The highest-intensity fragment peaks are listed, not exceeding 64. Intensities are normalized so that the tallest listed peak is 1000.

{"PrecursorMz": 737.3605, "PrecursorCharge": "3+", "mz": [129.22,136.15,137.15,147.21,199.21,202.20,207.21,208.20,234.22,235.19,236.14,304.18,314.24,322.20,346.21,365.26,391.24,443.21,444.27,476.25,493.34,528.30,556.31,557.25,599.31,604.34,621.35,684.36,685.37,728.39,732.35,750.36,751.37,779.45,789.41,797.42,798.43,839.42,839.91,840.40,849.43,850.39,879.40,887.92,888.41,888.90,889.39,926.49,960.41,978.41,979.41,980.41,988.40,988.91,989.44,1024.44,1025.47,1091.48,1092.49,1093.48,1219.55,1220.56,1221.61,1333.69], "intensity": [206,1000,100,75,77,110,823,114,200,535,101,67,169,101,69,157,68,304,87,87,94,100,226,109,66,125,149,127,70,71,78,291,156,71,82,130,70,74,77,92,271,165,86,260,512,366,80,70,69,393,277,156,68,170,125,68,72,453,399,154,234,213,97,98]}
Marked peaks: y1-H2O+ at 129.22, imm(Y) at 136.15, y1+ at 147.21, a2+ at 207.21, y2+ at 234.22, b2+ at 235.19, b3-H2O+ at 304.18, b3+ at 322.20, y3+ at 365.26, y4-NH3+ at 476.25, y4+ at 493.34, y5-NH3+ at 604.34, y5+ at 621.35, y6+ at 750.36, y6+ iso1 at 751.37, y14++ at 839.91, y7+ at 849.43, y7+ iso1 at 850.39, y15++ at 888.41, y8-H2O+ at 960.41, y8+ at 978.41, y8+ iso1 at 979.41, y17++ at 988.40, b17++ at 989.44, y9+ at 1091.48, y10+ at 1219.55, y10+ iso1 at 1220.56
Putative peptide: YASNPTDELKIEVEQQMSK (0.99)
Molecular formula: C94H152N24O35S
Mass error: +1.1 ppm
Explained intensity: 60%
Taxon: Trichodesmium erythraeum
Order not fixed by the main ion series: Y1-A2, T6-L9

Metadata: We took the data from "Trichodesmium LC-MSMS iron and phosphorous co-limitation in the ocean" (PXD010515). The origin of the sample is Trichodesmium erythraeum IMS101. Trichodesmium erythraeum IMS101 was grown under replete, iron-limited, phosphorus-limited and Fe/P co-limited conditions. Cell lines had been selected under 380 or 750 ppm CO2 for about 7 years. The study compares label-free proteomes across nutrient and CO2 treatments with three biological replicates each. The sample: strain: IMS101. The proteins were cleaved with trypsin. Instrument for these spectra: Orbitrap Fusion. MS2 resolution: low (0.5 m/z tolerance).